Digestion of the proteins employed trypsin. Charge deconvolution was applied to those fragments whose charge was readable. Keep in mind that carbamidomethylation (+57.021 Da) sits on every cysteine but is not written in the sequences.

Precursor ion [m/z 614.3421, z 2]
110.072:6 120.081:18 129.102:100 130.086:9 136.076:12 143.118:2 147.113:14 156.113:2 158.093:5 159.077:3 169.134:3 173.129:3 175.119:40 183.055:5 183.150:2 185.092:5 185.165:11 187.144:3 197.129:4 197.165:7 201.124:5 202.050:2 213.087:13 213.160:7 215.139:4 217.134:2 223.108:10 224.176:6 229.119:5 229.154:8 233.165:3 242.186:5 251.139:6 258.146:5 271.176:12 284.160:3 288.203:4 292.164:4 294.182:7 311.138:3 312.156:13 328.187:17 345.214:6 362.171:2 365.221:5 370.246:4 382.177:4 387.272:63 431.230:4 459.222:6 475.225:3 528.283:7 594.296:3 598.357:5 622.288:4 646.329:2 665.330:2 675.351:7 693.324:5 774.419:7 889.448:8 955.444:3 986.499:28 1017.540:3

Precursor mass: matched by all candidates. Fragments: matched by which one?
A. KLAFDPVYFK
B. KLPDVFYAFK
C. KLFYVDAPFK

Chosen: B (KLPDVFYAFK). b and y ions that find a matching peak: 4 for A, 9 for B and 4 for C.

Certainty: 0.99
Labelled peaks: F immonium = 120.08 | y1-H2O+ = 129.10 | y1-NH3+ = 130.09 | Y immonium = 136.08 | y1+ = 147.11 | b2-H2O+ = 224.18 | b2+ = 242.19 | y2+ = 294.18 | int. PDV = 312.16 | int. DVF = 362.17 | y3+ = 365.22 | int. FYA = 382.18 | int. PDVF = 459.22 | y4+ = 528.28 | int. PDVFY = 622.29 | y5+ = 675.35 | int. PDVFYA = 693.32 | y6+ = 774.42 | y7+ = 889.45 | y8+ = 986.50